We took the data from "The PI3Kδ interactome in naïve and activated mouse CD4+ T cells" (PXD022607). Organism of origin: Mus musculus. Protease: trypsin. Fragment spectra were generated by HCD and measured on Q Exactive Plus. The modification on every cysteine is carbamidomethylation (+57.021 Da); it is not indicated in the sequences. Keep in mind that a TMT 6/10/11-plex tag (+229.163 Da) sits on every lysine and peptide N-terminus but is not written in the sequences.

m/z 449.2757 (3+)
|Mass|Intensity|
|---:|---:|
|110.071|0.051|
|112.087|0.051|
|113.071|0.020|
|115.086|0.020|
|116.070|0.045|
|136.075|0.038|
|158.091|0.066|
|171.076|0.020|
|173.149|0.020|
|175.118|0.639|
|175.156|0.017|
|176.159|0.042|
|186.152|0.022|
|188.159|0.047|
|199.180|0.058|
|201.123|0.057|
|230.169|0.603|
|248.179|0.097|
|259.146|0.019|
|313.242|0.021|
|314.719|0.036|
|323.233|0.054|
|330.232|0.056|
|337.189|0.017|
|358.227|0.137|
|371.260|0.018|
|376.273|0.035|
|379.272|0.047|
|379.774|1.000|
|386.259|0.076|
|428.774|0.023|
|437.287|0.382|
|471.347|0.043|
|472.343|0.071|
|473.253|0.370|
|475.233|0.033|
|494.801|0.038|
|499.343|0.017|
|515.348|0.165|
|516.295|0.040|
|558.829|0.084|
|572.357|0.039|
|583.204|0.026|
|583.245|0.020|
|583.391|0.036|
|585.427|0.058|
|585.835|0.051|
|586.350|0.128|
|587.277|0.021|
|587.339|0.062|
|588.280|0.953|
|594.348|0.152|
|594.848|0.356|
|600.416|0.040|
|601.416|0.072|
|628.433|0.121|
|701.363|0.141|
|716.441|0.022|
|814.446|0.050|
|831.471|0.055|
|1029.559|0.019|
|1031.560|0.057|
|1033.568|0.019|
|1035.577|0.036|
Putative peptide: QDDILKR
Reliability: firm
Monoisotopic mass: 1344.8131 Da | Bond coverage: 6 of 6 | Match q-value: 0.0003 | Source protein: Aminoacyl tRNA synthase complex-interacting multifunctional protein 2 (Aimp2, Q8R010) | Location: 59-65 | Species: Mus musculus
Peaks accounted for: imm(R-NH3) = 112.087; y1-NH3 = 158.091; y1 = 175.118; tag ion = 230.169; y3-NH3++ = 314.719; y3++ = 323.233; a1 = 330.232; b1 = 358.227; y4-NH3++ = 371.260; y4++ = 379.774; y5-NH3++ = 428.774; y5++ = 437.287; LK internal = 471.347; b2 = 473.253; y6++ = 494.801; y2-NH3 = 515.348; b6++ = 586.350; b3 = 588.280; y3-NH3 = 628.433; b4 = 701.363; b5 = 814.446